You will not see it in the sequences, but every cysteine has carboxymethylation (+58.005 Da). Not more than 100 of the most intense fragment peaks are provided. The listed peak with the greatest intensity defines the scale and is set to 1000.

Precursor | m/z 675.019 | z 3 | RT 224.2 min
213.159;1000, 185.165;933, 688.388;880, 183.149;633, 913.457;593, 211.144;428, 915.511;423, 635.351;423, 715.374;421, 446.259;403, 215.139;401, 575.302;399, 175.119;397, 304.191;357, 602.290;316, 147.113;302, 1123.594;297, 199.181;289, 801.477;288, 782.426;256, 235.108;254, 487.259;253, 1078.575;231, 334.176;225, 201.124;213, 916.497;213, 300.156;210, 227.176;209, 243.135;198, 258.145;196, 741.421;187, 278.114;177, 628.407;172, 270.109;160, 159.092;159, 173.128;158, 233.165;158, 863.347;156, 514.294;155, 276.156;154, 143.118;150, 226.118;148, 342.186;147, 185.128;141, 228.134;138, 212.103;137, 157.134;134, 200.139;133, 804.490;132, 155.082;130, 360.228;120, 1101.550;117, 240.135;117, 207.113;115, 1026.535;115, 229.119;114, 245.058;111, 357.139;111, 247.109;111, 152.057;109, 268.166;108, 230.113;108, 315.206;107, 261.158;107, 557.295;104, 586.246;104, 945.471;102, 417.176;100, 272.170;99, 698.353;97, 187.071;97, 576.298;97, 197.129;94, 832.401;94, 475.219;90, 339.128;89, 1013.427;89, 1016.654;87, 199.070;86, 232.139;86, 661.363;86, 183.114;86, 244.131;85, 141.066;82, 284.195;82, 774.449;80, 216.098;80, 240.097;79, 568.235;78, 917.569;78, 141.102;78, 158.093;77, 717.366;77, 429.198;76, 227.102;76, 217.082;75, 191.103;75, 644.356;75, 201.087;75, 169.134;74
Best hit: VLFPGN(deam)STQYNILEGLEK
Match confidence: 80%
Alternative assignments: VLFPGNSTQ(deam)YNILEGLEK, probability 15%
The fragments leave the site open.
Observed mass: 2022.035 Da
Ions assigned (best match):
y(1): 147.113
a(2): 185.165
b(2): 213.159
y(2)-H2O: 258.145
int PGN(deam): 270.109
y(2): 276.156
int LEG: 300.156
int PGN(deam)S: 357.139
b(3): 360.228
int FPGN(deam): 417.176
int EGLE: 429.198
y(4): 446.259
b(5): 514.294
y(5)-H2O: 557.295
y(5): 575.302
int PGN(deam)STQ: 586.246
y(6): 688.388
b(7)-H2O: 698.353
y(7): 801.477
y(15)++: 832.401
y(8): 915.511
b(9): 945.471
y(9): 1078.575

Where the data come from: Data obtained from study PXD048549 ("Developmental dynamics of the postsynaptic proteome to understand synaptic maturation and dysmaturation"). Organisms in this study: Callithrix jacchus and Mus musculus. Recorded for this sample: health: normal; time: adult; extract: postsynaptic density fraction. Protein cleavage by trypsin. Fragmentation by HCD; spectra measured on Q Exactive HF-X.